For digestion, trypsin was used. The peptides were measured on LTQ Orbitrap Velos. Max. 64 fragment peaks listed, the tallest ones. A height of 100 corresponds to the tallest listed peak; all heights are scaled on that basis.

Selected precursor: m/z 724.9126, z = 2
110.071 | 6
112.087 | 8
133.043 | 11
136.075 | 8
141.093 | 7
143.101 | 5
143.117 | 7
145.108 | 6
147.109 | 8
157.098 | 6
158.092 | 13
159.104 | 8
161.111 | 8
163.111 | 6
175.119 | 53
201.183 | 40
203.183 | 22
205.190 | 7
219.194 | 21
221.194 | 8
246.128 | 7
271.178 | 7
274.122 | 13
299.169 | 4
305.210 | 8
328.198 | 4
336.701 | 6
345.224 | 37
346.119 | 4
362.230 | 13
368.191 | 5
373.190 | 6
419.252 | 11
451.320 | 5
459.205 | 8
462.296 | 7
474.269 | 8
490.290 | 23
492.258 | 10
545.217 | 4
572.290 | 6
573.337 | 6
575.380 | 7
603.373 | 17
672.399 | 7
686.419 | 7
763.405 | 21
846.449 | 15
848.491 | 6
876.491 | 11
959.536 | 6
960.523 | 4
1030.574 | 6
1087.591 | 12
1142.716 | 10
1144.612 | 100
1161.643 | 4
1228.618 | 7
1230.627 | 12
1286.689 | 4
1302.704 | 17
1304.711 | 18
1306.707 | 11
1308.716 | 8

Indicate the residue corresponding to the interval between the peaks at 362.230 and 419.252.
The gap amounts to 57.022; the matching residue is glycine (G) at residue mass 57.021.

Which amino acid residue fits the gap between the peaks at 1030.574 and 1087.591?
Between the peaks lies a gap of 57.017, matching glycine (G), for which the residue mass is 57.021.

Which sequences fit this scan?
1. [+304.2054]-GGAIC[+57.0215]LVEGLR	0.99

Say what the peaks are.
mz,ion
175.119,y1
345.224,y3
474.269,y4
573.337,y5
686.419,y6
846.449,y7
959.536,y8
1030.574,y9
1087.591,y10
362.230,b1
419.252,b2
490.290,b3
603.373,b4
763.405,b5
876.491,b6
1161.643,b9
158.092,y1-NH3
271.178,y2-NH3
328.198,y3-NH3
462.296,a3
575.380,a4
848.491,a6
373.190,internal-C[+57.0215]LV
112.087,Imm-R-NH3
133.043,Imm-C(cam)
305.210,whole tag

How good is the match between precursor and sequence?
Compared with the calculated m/z (724.9135), the error amounts to -1.2 ppm.

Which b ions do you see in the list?
b1, b2, b3, b4, b5, b6 and b9.

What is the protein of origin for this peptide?
S1 motif domain-containing protein (PHATRDRAFT_10847, B7FU58), residues 124 to 134.